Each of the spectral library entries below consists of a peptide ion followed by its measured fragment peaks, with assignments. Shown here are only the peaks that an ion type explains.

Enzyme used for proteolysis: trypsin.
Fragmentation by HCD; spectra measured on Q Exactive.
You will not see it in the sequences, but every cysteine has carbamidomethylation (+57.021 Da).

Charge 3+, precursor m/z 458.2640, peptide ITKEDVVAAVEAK
	102.056	124 = imm(E)
	129.103	908 = y1-H2O
	130.087	216 = y1-NH3
	147.113	387 = y1
	187.144	147 = a2
	197.129	243 = b2-H2O
	200.140	260 = y2-H2O
	201.124	189 = y2-NH3
	215.140	126 = b2
	218.150	739 = y2
	242.150	211 = VAA internal
	300.155	178 = AVE internal
	329.183	405 = y3-H2O
	347.194	305 = y3
	371.193	201 = AAVE internal
	373.174	106 = KED internal
	446.262	328 = y4
	474.218	97 = TKED internal
	517.300	498 = y5
	587.305	220 = b5
	588.337	999 = y6
	668.364	130 = b6-H2O
	686.374	464 = b6
Confidence: confident